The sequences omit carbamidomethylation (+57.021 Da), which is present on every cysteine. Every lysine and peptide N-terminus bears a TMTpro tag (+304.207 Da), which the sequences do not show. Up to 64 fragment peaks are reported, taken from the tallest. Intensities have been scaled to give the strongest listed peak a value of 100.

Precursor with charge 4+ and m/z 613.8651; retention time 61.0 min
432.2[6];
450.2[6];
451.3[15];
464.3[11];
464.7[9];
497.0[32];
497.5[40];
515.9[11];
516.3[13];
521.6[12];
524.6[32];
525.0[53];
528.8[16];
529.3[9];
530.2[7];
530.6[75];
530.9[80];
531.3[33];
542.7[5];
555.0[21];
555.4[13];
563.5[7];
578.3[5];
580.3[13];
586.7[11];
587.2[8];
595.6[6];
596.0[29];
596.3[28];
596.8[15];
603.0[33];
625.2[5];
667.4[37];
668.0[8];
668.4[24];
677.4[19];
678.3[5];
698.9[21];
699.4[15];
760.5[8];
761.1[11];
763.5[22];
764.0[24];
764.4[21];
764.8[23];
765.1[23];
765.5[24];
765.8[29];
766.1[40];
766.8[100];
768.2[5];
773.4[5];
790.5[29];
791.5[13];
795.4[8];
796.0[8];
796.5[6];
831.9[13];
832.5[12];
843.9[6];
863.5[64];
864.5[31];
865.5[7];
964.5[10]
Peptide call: LCVLHEKTPVSEK
Posterior probability: 99%
Molecular formula: C91[13C]21H189N21[15N]6O30S
Precursor error: -1.1 ppm
Backbone bonds with an ion: 10 of 12
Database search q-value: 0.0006
Order not shown by the fragments: L1-C2, P9-V10
Marked peaks: 432.2 (y5++), 451.3 (y1), 464.3 (b5++), 497.0 (b7+++), 528.8 (b6++), 530.9 (b8+++), 578.3 (b2), 580.3 (y2), 667.4 (y3), 677.4 (b3), 678.3 (b3 isotope), 698.9 (y7++), 763.5 (y8++), 790.5 (b4), 791.5 (b4 isotope), 795.4 (b8++), 831.9 (y9++), 863.5 (y5), 864.5 (y5 isotope), 964.5 (y6)

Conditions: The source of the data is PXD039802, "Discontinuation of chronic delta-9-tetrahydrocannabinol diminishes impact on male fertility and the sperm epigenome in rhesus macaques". Origin (species): Macaca mulatta. Sample details: run type: fraction series; material: seminal fluid; mixed conditions: pre-THC, moderate THC, heavy THC and post-discontinuation samples plus pooled reference. Proteins were cut into peptides with trypsin. Source instrument: Orbitrap Fusion. MS2 resolution: low (0.5 m/z tolerance).